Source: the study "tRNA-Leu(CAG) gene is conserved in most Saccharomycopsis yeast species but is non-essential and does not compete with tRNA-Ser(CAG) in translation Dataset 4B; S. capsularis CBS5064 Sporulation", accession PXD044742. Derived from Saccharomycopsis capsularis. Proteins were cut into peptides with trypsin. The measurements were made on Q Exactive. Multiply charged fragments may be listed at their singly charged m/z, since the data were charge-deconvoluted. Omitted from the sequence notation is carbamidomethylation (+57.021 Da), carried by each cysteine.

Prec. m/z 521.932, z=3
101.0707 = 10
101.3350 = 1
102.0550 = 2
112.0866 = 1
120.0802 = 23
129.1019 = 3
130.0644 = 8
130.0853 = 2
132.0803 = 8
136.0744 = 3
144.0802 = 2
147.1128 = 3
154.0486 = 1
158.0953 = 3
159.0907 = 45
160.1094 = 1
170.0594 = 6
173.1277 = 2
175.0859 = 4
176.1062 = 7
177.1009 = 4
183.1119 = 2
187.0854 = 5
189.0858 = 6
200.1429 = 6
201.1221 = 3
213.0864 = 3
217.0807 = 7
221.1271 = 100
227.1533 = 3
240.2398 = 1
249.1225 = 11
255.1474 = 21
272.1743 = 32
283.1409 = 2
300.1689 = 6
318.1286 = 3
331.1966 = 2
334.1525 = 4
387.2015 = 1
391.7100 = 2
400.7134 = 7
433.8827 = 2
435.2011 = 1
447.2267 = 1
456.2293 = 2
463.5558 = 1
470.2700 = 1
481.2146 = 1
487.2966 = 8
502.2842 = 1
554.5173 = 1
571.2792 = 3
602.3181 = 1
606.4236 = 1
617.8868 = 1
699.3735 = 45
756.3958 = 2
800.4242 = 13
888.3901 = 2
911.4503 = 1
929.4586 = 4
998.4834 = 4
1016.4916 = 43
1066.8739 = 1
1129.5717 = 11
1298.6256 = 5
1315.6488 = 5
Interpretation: TFWLSETPDRPSK
Reliability: 99%
Runners-up: none found
Mods: none | Elemental formula: C71H106N18O22 | Calculated mass: 1562.7729 Da | Intensity explained: 78% | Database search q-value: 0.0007 | Source protein: Endonuclease/exonuclease/phosphatase domain-containing protein (DASC09_039180, A0AAV5QP68) | Residues: 150-162 | Specificity: one end was not made by the enzyme | Order not fixed by the main ion series: T1-F2, P11-S12
Fragment assignments:
- 102.0550: immonium E
- 112.0866: immonium R-NH3
- 120.0802: immonium F
- 129.1019: y1-H2O
- 130.0853: y1-NH3
- 147.1128: y1
- 159.0907: immonium W
- 173.1277: internal LS-CO
- 183.1119: internal LS-H2O
- 189.0858: internal SE-CO
- 201.1221: internal LS
- 213.0864: internal PD
- 217.0807: internal SE
- 221.1271: a2
- 249.1225: b2
- 272.1743: internal WL-CO
- 300.1689: internal WL
- 318.1286: internal SET
- 331.1966: y3
- 334.1525: internal FW
- 387.2015: internal WLS
- 391.7100: y7-H2O++
- 400.7134: y7++
- 435.2011: b3
- 456.2293: y8-H2O++
- 470.2700: y4-NH3
- 487.2966: y4
- 602.3181: y5
- 699.3735: y6
- 800.4242: y7
- 911.4503: y8-H2O
- 929.4586: y8
- 998.4834: y9-H2O
- 1016.4916: y9
- 1129.5717: y10
- 1298.6256: y11-NH3
- 1315.6488: y11